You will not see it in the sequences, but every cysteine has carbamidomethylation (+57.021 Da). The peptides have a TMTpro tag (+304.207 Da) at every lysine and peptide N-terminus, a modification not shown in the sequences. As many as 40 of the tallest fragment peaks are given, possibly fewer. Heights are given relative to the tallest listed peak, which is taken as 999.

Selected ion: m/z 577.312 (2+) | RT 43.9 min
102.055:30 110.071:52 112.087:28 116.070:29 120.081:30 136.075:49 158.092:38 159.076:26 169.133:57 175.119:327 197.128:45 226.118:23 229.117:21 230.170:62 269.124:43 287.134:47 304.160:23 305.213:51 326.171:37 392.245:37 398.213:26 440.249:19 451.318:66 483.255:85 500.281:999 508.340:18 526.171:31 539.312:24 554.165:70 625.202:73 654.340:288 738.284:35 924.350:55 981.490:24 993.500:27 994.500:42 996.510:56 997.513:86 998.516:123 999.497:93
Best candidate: SFDPVER (confidence 98%)
PTMs: only the fixed ones
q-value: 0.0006
Neutral mass: 1152.609 Da
Explained peaks:
| m/z | ion |
|---|---|
| 500.281 | y4 |
| 175.119 | y1 |
| 654.340 | b3 |
| 483.255 | y4-NH3 |
| 169.133 | int(PV-CO) |
| 305.213 | intact tag |
| 287.134 | y2-NH3 |
| 197.128 | int(PV) |
| 158.092 | y1-NH3 |
| 326.171 | int(PVE) |
| 392.245 | b1 |
| 102.055 | imm E |
| 120.081 | imm F |
| 112.087 | imm R-NH3 |
| 539.312 | b2 |
| 304.160 | y2 |
| 229.117 | int(VE) |

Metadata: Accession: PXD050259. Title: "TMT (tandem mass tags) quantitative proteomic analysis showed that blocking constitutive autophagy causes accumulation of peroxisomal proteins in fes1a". Taxonomy: Arabidopsis thaliana. The digest was prepared with trypsin. The fragmentation method was HCD, and the measurements were made on Q Exactive HF.